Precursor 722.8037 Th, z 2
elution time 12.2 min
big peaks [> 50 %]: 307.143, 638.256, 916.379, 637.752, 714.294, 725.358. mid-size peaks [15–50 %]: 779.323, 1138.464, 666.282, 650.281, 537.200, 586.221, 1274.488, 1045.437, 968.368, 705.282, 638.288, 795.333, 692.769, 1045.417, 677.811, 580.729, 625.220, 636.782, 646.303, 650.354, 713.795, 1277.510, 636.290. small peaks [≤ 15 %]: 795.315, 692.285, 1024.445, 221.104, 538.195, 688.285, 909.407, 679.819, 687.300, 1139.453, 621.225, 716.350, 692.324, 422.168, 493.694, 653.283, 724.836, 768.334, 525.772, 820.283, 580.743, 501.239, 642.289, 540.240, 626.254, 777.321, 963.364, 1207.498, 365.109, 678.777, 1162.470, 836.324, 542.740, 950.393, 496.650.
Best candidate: AVNDEHELDDC[Carbamidomethyl]K
Est. probability: 99%
Modifications: carbamidomethylation on C11 | Formula: C57H89N17O25S | Calculated mass: 1443.5936 Da
Assigned peaks:
307.143,y2
422.168,y3
537.200,y4
580.729,y9 2+
637.752,y10 2+
638.256,y10 2+ 13C
638.288,a6
650.281,y5
666.282,b6
678.777,y11-NH3 2+
713.795,precursor-H2O 2+
714.294,precursor-NH3 2+
777.321,b7-H2O
779.323,y6
795.333,b7
916.379,y7
1045.417,y8
1138.464,b10
1274.488,y10

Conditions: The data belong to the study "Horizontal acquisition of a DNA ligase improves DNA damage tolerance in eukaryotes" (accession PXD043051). The biological material was derived from Adineta vaga. Sample conditions: material: whole animal soluble protein extract. Peptides were produced with trypsin as the protease. Source instrument: timsTOF Pro.